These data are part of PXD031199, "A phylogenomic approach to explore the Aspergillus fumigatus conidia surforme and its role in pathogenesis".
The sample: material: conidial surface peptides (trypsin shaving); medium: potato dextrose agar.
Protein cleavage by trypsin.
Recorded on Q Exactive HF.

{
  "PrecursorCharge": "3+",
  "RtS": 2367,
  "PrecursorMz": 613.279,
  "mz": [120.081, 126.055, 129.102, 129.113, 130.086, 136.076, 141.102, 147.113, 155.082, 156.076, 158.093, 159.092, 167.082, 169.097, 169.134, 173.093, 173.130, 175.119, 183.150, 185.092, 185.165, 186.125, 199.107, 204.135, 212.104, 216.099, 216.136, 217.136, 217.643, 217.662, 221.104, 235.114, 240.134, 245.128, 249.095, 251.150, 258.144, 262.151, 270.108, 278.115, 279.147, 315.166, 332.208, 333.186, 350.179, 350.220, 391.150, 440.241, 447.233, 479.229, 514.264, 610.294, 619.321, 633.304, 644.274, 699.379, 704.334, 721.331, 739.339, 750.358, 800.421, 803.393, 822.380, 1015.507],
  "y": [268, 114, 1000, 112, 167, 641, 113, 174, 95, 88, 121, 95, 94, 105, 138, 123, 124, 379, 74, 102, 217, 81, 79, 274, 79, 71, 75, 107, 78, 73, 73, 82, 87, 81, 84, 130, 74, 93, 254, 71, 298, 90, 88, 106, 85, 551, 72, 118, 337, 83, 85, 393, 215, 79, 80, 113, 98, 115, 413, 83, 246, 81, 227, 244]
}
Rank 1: VLHPGDMTTM[Oxidation]EYNASR
Probability: 0.90
Also possible: VLHPGDM[Oxidation]TTMEYNASR (confidence 0.05)
The fragments leave the site open.
Formula: C76H120N22O27S2 | Intensity explained: 42% | Backbone bonds with an ion: 9 of 15 | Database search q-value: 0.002 | Neutral mass: 1836.815 Da | Stretches of unproven order: V1-H3, P4-D6, T8-M10
Marked peaks (top candidate): 129.11 R immonium, 136.08 Y immonium, 158.09 y1-NH3+, 175.12 y1+, 185.17 a2+, 245.13 y2-NH3+, 262.15 y2+, 270.11 int PGD, 332.21 b3-H2O+, 333.19 y3+, 350.22 b3+, 447.23 y4+, 610.29 y5+, 619.32 b6+, 721.33 y6-H2O+, 739.34 y6+, 750.36 b7+, 822.38 y7-CH4SO+